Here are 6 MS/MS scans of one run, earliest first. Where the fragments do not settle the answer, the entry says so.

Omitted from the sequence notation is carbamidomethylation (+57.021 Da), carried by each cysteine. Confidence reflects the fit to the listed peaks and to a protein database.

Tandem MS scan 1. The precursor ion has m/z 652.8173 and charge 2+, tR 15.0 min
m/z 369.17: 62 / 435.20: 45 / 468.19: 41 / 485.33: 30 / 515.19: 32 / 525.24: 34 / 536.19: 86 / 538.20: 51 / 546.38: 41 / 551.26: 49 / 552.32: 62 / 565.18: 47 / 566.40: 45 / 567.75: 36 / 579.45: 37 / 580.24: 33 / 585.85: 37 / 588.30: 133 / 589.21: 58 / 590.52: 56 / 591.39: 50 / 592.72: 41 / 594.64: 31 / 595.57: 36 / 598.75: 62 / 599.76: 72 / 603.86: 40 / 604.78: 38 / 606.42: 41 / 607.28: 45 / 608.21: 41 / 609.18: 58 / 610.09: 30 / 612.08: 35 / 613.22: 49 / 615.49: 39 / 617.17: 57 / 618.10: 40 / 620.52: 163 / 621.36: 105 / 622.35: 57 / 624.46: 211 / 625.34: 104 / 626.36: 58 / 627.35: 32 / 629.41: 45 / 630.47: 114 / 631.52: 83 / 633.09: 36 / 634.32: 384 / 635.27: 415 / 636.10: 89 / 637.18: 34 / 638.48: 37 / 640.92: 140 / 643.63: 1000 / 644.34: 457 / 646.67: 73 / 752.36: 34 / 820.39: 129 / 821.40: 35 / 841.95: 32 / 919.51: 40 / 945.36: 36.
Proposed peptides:
  QEQVGQVTCQK: near certain, 99%
Chemical formula: C52H89N17O20S
Error: +0.8 ppm
Matched peaks: 435.20 = y3, 536.19 = y4, 635.27 = y5, 820.39 = y7, 919.51 = y8, 485.33 = b4, 369.17 = b3-NH3, 468.19 = b4-NH3, 525.24 = b5-NH3, 752.36 = b7-NH3, 643.63 = precursor-H2O(2+), 636.10 = y5 iso1, 821.40 = y7 iso1

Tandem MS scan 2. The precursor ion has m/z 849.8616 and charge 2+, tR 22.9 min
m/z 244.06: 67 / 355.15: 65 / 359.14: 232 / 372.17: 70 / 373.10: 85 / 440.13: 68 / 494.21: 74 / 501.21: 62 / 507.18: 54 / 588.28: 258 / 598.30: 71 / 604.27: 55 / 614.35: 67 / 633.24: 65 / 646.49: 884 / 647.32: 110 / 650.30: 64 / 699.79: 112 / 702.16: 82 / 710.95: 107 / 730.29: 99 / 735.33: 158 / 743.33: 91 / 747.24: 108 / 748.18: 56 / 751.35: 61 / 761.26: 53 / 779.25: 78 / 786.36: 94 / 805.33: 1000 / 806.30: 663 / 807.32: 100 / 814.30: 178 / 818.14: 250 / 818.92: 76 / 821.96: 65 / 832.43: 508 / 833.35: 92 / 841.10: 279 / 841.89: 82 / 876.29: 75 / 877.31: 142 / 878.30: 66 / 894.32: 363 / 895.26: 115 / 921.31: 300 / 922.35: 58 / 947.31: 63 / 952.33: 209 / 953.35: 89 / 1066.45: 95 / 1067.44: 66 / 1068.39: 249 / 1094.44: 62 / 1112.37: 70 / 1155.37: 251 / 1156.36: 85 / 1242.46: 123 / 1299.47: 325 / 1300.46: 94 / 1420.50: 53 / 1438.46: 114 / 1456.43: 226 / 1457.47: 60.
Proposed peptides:
  YDEPQNFPNSGM(+15.99)QR: very likely, 90%
Chemical formula: C71H103N21O26S
Error: -1.0 ppm
Matched peaks: 507.18 = y4, 805.33 = y7, 952.33 = y8, 1066.45 = y9, 646.49 = y11(2+), 1420.50 = y12, 710.95 = y12(2+), 633.24 = b5, 747.24 = b6, 894.32 = b7, 730.29 = b6-NH3, 876.29 = b7-H2O, 877.31 = b7-NH3, 841.10 = precursor-H2O(2+), 748.18 = b6 iso1, 806.30 = y7 iso1, 878.30 = b7-NH3 iso1, 895.26 = b7 iso1, 953.35 = y8 iso1, 1067.44 = y9 iso1

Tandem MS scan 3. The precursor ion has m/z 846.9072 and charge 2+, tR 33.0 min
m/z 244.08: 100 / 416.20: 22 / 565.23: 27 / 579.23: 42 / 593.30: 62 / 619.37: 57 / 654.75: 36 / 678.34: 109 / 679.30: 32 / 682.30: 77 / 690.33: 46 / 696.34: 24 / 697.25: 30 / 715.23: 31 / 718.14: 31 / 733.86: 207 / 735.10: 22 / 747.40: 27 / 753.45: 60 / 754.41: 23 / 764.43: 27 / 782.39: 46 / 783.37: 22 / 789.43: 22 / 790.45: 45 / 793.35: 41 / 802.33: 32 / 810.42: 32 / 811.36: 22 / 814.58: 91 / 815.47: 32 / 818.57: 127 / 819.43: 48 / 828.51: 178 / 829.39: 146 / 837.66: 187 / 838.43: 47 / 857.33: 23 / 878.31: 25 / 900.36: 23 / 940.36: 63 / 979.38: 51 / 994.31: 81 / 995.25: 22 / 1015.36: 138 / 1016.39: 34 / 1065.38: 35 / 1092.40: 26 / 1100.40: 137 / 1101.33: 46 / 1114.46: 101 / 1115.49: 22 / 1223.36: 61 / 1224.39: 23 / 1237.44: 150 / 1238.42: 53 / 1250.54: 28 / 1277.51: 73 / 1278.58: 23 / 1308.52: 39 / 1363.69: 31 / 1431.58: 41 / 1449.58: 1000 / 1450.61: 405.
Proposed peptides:
  LLSAAHCFDVYGDPK: near certain, 99%
Chemical formula: C76H113N19O23S
Error: +1.2 ppm
Matched peaks: 244.08 = y2, 416.20 = y4, 579.23 = y5, 678.34 = y6, 793.35 = y7, 940.36 = y8, 1100.40 = y9, 1237.44 = y10, 619.37 = y10(2+), 1308.52 = y11, 654.75 = y11(2+), 690.33 = y12(2+), 733.86 = y13(2+), 790.45 = y14(2+), 593.30 = b6, 900.36 = b8, 1015.36 = b9, 1114.46 = b10, 1277.51 = b11, 1449.58 = b13, 1431.58 = b13-H2O, 565.23 = a6, 837.66 = precursor-H2O(2+), 679.30 = y6 iso1, 1016.39 = b9 iso1, 1101.33 = y9 iso1, 1115.49 = b10 iso1, 1238.42 = y10 iso1, 1278.58 = b11 iso1, 1450.61 = b13 iso1

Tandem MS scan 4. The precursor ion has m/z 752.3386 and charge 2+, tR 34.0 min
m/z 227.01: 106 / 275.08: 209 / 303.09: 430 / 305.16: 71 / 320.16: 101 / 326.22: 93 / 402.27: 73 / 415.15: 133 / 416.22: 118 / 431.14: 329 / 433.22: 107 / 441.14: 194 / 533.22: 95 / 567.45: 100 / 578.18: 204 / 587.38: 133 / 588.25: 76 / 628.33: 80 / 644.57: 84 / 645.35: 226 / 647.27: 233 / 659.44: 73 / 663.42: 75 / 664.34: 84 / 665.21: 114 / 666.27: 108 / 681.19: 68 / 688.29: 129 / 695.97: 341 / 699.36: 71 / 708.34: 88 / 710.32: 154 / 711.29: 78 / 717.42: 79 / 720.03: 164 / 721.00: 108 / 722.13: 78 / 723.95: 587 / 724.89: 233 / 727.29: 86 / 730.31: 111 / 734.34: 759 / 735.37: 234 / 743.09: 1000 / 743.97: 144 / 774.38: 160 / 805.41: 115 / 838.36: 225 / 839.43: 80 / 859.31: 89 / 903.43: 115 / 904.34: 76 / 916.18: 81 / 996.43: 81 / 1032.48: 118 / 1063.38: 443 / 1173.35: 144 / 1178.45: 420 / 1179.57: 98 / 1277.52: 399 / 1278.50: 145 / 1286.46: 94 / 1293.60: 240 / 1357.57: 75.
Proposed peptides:
  PEVDCEEGWALAK: very likely, 90%
Chemical formula: C65H98N16O23S
Error: -5.6 ppm
Matched peaks: 402.27 = y4, 588.25 = y5, 645.35 = y6, 774.38 = y7, 903.43 = y8, 1063.38 = y9, 1178.45 = y10, 1277.52 = y11, 227.01 = b2, 326.22 = b3, 441.14 = b4, 730.31 = b6, 859.31 = b7, 916.18 = b8, 1173.35 = b10, 1286.46 = b11, 1357.57 = b12, 628.33 = y6-NH3, 743.09 = precursor-H2O(2+), 904.34 = y8 iso1, 1179.57 = y10 iso1, 1278.50 = y11 iso1

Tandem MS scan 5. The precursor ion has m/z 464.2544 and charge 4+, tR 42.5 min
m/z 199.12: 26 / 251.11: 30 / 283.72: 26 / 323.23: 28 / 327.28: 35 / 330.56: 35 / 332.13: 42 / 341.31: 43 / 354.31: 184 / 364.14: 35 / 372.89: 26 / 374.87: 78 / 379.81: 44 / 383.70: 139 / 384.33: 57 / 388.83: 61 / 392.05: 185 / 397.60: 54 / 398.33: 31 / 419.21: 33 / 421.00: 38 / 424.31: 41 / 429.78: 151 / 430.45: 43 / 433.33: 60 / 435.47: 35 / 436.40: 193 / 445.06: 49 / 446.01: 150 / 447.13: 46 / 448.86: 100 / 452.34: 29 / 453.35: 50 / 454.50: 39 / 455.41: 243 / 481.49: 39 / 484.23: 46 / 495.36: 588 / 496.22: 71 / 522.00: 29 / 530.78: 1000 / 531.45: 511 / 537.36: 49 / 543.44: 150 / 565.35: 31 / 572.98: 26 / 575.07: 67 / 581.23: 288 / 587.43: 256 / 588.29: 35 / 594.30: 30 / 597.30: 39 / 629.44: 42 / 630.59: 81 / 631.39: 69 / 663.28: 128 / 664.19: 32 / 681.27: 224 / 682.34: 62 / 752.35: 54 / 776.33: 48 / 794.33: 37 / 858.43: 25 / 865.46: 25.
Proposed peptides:
  IIHETSLAMNFLHSIK: near certain, 99%
Chemical formula: C84H136N22O23S
Error: +0.8 ppm
Matched peaks: 484.23 = y4, 597.30 = y5, 858.43 = y7, 429.78 = y7(2+), 495.36 = y8(2+), 530.78 = y9(2+), 354.31 = y9(3+), 587.43 = y10(2+), 392.05 = y10(3+), 543.44 = y14(3+), 581.23 = y15(3+), 364.14 = b3, 594.30 = b5, 794.33 = b7, 865.46 = b8, 663.28 = b6-H2O, 681.27 = b6 or y12(2+), 664.19 = b6-H2O iso1

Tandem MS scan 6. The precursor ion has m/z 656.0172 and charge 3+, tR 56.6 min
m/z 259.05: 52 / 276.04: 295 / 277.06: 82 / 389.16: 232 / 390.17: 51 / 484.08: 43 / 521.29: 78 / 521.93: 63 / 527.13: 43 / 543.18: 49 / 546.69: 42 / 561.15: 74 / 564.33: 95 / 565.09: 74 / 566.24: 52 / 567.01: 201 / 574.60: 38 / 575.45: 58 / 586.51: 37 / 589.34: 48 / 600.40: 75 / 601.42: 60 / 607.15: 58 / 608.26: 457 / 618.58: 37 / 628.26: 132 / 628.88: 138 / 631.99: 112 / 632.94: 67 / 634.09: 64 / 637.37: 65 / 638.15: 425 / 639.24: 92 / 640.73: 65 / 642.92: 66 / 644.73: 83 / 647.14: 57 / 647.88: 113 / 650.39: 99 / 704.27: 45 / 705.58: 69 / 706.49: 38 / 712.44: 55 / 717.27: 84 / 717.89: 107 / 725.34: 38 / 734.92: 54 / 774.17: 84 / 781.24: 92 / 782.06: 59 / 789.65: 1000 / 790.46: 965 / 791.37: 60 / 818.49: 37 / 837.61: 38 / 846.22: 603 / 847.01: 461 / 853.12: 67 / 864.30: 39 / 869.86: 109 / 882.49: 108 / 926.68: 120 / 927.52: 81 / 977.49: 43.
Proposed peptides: no peptide assigned

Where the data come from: Acquisition details: instrument Orbitrap Fusion ETD, fragmentation CID. Fragment tolerance: 0.5 m/z. The peptides are synthetic standards.